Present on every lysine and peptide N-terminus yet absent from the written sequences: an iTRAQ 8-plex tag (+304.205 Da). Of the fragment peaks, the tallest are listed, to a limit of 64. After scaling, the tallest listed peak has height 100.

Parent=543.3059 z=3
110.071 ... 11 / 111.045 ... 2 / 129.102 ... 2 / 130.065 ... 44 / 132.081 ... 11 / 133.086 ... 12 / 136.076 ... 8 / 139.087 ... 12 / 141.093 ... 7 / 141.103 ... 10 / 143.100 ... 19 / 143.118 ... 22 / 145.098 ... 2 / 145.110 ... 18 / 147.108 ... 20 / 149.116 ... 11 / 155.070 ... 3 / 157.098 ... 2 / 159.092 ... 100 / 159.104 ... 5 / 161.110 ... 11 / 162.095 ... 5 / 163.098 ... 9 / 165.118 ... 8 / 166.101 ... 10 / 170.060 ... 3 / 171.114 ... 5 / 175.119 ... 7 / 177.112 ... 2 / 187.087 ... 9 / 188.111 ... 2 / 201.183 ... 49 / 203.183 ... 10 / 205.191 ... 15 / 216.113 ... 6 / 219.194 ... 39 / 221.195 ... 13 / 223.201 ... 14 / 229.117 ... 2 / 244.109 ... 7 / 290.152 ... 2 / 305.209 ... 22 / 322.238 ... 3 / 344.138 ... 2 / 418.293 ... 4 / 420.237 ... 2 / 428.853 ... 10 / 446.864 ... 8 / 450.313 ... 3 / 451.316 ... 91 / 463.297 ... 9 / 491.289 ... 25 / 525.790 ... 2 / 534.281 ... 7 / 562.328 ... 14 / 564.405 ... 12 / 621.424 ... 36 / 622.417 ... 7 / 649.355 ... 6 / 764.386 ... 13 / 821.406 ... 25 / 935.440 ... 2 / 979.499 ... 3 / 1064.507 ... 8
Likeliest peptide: WASDGWGLK
Confidence: near certain, 99%
Mods: only the fixed ones
Calculated mass: 1626.8980 Da
Bond coverage: 8 of 8
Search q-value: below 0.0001
Source protein: Calnexin (A0A3Q1G310)
Protein positions: 476-484
Taxon: Acanthochromis polyacanthus
Measured neutral mass: 1626.896 Da
Residues the ladder does not order: none
Labelled peaks: 451.316 is y1+, 564.405 is y2+, 621.424 is y3+, 491.289 is b1+, 562.328 is b2+, 649.355 is b3+, 764.386 is b4+, 821.406 is b5+, 1064.507 is b7+, 463.297 is a1+, 159.092 is Imm-W, 305.209 is whole tag

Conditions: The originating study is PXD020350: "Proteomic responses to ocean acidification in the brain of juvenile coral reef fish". Species: Acanthochromis polyacanthus. Conditions of this sample: material: whole brain; time: juvenile, 5 weeks old; extract: protein, tryptic peptides, SCX fractionated; mixed channels: control and elevated CO2 (short-term, long-term, inter-generational) for sensitive and tolerant parental phenotypes. Peptides were generated by digestion with trypsin. Mass spectrometer used: Q Exactive HF.